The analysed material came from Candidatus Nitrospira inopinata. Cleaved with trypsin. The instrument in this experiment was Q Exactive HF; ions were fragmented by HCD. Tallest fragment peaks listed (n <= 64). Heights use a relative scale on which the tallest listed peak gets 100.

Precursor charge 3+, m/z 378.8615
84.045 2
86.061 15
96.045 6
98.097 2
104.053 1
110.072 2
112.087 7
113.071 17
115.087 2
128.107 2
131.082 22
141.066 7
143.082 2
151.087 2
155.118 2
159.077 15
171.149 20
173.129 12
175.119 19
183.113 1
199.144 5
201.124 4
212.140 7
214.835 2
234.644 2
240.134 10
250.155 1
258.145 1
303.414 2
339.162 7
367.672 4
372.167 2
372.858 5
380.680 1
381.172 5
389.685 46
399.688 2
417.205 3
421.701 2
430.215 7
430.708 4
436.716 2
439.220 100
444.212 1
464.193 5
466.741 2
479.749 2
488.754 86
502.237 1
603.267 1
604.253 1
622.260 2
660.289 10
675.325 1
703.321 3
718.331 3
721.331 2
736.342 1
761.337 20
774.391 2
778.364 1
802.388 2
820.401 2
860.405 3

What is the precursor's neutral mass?
1133.563 Da, where the mass equals 3 times (m/z − 1.00728).

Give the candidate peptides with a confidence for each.
GTVVTGRC(+57.02)ER (confidence 99%)

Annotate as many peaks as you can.
- 175.119: y(1)
- 464.193: y(3)
- 339.162: y(5)^2
- 778.364: y(6)
- 389.685: y(6)^2
- 439.220: y(7)^2
- 488.754: y(8)^2
- 159.077: b(2)
- 258.145: b(3)
- 603.267: y(4)-17
- 660.289: y(5)-17
- 761.337: y(6)-17
- 380.680: y(6)-18^2
- 381.172: y(6)-17^2
- 860.405: y(7)-17
- 430.215: y(7)-18^2
- 430.708: y(7)-17^2
- 479.749: y(8)-18^2
- 141.066: b(2)-18
- 240.134: b(3)-18
- 131.082: a(2)
- 372.858: precursor-18^3
- 171.149: internal-VV-28
- 173.129: internal-TV-28
- 183.113: internal-TV-18
- 199.144: internal-VV
- 201.124: internal-TV
- 84.045: imm(E-18)
- 112.087: imm(R-17)